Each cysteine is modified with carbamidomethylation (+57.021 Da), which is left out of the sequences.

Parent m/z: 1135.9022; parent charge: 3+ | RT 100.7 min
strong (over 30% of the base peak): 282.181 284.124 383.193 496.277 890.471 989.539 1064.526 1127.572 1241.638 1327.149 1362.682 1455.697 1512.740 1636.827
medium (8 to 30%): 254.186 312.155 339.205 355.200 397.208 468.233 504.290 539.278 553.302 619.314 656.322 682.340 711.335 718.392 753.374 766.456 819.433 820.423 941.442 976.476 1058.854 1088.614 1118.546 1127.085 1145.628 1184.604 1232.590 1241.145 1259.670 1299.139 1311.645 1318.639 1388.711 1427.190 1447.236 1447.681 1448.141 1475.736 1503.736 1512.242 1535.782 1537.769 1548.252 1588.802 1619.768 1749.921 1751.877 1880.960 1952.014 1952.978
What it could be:
1) VDPAIGEAGDIDTSLAMLTFENGVVATVDNSRK, probability 99%
Modified residues: none
Theoretical neutral mass: 3404.6770 Da
Mass error: +2.3 ppm
Bond coverage: 24 of 32
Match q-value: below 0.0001
Measured neutral mass: 3404.685 Da
Order not fixed by the main ion series: V1-P3, G9-D10, T13-L15, N30-K33
Fragment ions: 282.18 int PAI, 284.12 int DPA, 312.16 b3, 339.21 int PAIG, 355.20 a4, 383.19 b4, 397.21 int DPAI, 496.28 b5, 504.29 y4, 553.30 b6, 619.31 y5, 682.34 b7, 718.39 y6, 753.37 b8, 819.43 y7, 890.47 y8, 989.54 y9, 1088.61 y10, 1127.09 y21^2, 1145.63 y11, 1184.60 y22^2, 1241.15 y23^2, 1241.64 y23^2 13C, 1259.67 y12, 1318.64 y25-NH3^2, 1327.15 y25^2, 1362.68 y26^2, 1388.71 y13, 1427.19 y27^2, 1455.70 y28^2, 1503.74 y29-NH3^2, 1512.24 y29^2, 1512.74 y29^2 13C, 1535.78 y14, 1636.83 y15, 1749.92 y16, 1751.88 b18-H2O, 1880.96 y17, 1952.01 y18

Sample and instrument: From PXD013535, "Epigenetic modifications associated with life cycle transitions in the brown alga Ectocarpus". Species of origin: Ectocarpus siliculosus. Sample details: strain: Ec32; material: histones from isolated nuclei; extract: acid-extracted histones, SDS-PAGE gel band, protease digest. enzyme=trypsin. Instrument: Q Exactive HF-X (fragmentation by HCD).